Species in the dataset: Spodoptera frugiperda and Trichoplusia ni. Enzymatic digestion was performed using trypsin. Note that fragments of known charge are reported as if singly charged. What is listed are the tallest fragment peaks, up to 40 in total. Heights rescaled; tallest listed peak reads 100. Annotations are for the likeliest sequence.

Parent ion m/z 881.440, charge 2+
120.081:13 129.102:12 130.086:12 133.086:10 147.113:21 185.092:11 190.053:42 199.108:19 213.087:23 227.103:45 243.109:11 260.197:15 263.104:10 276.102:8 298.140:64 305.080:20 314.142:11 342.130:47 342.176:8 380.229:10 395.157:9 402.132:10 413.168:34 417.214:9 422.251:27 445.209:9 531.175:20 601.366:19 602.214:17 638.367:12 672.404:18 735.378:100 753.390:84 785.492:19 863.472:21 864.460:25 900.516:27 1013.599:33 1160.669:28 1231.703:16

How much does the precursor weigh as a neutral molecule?
Neutral mass = 2 × (m/z − 1.00728) = 1760.865 Da.

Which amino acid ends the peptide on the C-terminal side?
Lysine [K].

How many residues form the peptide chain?
Its length is 15 residues.

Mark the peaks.
147.113 is y1 | 260.197 is y2 | 601.366 is y5 | 672.404 is y6 | 785.492 is y7 | 900.516 is y8 | 1013.599 is y9 | 1160.669 is y10 | 1231.703 is y11 | 190.053 is b1 | 305.080 is b2 | 402.132 is b3 | 531.175 is b4 | 602.214 is b5 | 129.102 is y1-18 | 130.086 is y1-17 | 298.140 is PEA internal | 342.130 is DPE internal | 342.176 is NQV internal | 413.168 is DPEA internal | 445.209 is PEAF internal | 120.081 is F immonium

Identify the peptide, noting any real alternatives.
[Acetyl]-M[Oxidation]DPEAFLDLANQVIK
Est. probability: 0.99

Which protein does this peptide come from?
SFRICE_030613 (LOC118266219, A0A2H1WNH3, Spodoptera frugiperda), residues 1 to 15; it is shared, with other genes numbering 1.

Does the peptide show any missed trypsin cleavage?
No, none.

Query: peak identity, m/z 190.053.
mz=190.053; ion=b1; description=the first residue (M), charge 1+

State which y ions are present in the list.
y1, y2, y5, y6, y7, y8, y9, y10 and y11.